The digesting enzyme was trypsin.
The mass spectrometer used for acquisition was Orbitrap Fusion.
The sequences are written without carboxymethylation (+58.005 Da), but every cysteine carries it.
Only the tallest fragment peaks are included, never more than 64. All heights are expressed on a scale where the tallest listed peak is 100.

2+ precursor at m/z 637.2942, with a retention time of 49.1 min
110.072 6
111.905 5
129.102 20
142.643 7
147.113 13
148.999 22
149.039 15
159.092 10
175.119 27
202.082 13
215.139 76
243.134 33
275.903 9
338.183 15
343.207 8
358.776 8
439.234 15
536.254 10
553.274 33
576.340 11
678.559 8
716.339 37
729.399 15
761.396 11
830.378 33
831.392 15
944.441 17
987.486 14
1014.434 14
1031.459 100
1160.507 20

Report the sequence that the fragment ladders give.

In neutral form, the 2+ precursor at m/z 637.2942 has a mass of 1272.574 Da.

y series, read from the C-terminus, beginning at water plus a proton (19.018):
y1 175.119: +156.101 = R
y2 338.183: +163.064 = Y
y3 439.234: +101.051 = T
y4 553.274: +114.040 = N
y5 716.339: +163.065 = Y
y6 830.378: +114.039 = N
y8 1031.459: +201.081 = possibly N + S (order not shown)
y9 1160.507: +129.048 = E
Remaining mass between the last y ion and MH+: 113.07 = L/I

Reading, N- to C-terminus: LE{201.081}NYNTYR (unresolved stretches are given as masses). L stands for leucine or isoleucine, which have the same mass.

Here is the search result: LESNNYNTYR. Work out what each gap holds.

201.081 = SN (calculated 201.075)
The peptide's calculated mass is 1272.573 Da.

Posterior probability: 0.99
Peak labels:
y8: 1031.459
a2: 215.139
y5: 716.339
b2: 243.134
y4: 553.274
y6: 830.378
y1: 175.119
y9: 1160.507
y3: 439.234
y2: 338.183
y8-NH3: 1014.434
internal-SN: 202.082
y4-NH3: 536.254